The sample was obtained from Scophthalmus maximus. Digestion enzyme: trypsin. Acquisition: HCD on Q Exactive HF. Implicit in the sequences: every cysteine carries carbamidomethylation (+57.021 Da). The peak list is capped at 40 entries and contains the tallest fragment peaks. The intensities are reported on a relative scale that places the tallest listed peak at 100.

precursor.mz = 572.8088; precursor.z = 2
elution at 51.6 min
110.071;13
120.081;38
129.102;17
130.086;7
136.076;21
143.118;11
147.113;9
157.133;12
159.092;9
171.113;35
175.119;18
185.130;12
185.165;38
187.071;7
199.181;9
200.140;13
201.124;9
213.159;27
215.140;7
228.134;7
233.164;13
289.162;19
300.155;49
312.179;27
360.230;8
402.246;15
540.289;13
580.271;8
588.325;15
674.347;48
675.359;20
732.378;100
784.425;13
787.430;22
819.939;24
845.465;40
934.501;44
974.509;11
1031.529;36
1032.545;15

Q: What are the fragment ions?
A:
| m/z | ion |
|---|---|
| 175.119 | y1 +R |
| 289.162 | y3 +GG |
| 402.246 | y4 +L |
| 588.325 | y5 +W |
| 675.359 | y6 +S |
| 732.378 | y7 +G |
| 845.465 | y8 +L |
| 974.509 | y9 +E |
| 1031.529 | y10 +G |
| 171.113 | b2 +LG |
| 300.155 | b3 +E |
| 143.118 | a2 |
| 187.071 | internal GE |
| 228.134 | internal LGG |
| 159.092 | immonium W |

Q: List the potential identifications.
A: LGELGSWLGGR
Probability correct: 0.99
Alternative assignments: none

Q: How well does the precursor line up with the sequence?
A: Using the theoretical m/z of 572.8091, one obtains an error of -0.5 ppm.

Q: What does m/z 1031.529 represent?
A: The ion y10 gives the peak at m/z 1031.529; it corresponds to the last 10 residues (GELGSWLGGR), charge 1+.

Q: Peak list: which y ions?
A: y1, y3, y4, y5, y6, y7, y8, y9 and y10.

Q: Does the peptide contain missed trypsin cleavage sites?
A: It has none.